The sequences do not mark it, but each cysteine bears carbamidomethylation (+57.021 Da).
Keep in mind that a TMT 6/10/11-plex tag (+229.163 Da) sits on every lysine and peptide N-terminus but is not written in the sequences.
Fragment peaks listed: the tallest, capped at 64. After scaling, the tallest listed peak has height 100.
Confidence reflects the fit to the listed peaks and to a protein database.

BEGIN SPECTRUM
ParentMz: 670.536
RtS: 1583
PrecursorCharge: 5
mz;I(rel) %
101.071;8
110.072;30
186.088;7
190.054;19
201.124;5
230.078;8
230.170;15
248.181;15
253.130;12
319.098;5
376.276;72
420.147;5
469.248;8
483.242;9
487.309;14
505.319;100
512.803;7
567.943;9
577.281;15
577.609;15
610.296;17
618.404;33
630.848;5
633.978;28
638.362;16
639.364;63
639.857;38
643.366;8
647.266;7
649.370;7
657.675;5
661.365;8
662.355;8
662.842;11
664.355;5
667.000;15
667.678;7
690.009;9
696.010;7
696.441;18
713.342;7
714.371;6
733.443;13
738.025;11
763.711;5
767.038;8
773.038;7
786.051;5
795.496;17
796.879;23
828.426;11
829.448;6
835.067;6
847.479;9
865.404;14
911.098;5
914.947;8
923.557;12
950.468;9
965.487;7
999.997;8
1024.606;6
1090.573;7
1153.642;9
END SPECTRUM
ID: HFAENHPECLQHVAVSSGSGQNDLEK
ID confidence: 0.99
Chemical formula: C137[13C]8H224N40[15N]2O47S; Calculated mass: 3347.6359 Da; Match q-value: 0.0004; Protein match: GMP reductase 1 (Gmpr, Q9Z244); Location: 87-112
Ion assignments: 101.071 is imm(Q); 110.072 is imm(H); 186.088 is internal GQ; 230.078 is internal ND; 230.170 is intact tag; 376.276 is y1+; 483.242 is b6++; 487.309 is y2-H2O+; 505.319 is y2+; 577.281 is b12+++; 610.296 is b13+++; 618.404 is y3+; 633.978 is b14+++; 667.000 is b15+++; 696.010 is b16+++; 714.371 is b4+; 733.443 is y4+; 773.038 is b19+++; 796.879 is b11++; 828.426 is b5+; 829.448 is y5-H2O+; 847.479 is y5+; 865.404 is b12++; 911.098 is b23+++; 914.947 is b13++; 950.468 is b14++; 965.487 is b6+; 999.997 is b15++

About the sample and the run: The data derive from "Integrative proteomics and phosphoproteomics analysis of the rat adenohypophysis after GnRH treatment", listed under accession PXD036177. The specimen is from Rattus norvegicus. Sample details: material: adenohypophysis; multiplexed conditions: negative control and GnRH (gonadorelin) treated. Proteins were digested with trypsin. MS/MS on Q Exactive HF, fragmentation by HCD.